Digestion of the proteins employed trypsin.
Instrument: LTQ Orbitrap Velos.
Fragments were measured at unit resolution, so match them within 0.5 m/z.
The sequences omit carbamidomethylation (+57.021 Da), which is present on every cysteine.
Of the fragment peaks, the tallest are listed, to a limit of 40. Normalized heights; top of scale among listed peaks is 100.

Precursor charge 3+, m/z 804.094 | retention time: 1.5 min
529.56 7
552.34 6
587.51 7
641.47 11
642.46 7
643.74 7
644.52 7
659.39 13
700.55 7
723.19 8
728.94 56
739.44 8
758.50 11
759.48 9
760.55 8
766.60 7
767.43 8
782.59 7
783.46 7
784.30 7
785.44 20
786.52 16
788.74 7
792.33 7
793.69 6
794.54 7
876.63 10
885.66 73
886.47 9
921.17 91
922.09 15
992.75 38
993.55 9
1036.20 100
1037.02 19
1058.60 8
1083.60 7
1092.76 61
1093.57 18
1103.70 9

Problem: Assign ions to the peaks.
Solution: 659.39 = y_6 | 758.50 = y_7 | 1058.60 = y_9 | 587.51 = y_10^2+ | 700.55 = y_12^2+ | 885.66 = y_15^2+ | 921.17 = y_16^2+ | 992.75 = y_17^2+ | 1036.20 = y_18^2+ | 1092.76 = y_19^2+ | 728.94 = y_19^3+ | 641.47 = b_6 | 552.34 = b_5-H2O | 783.46 = b_7-H2O | 876.63 = b_15^2+ or y_15-H2O^2+

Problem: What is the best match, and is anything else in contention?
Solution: LLLSE(me)ACPLILDYHVALDNAR
Est. probability: 90%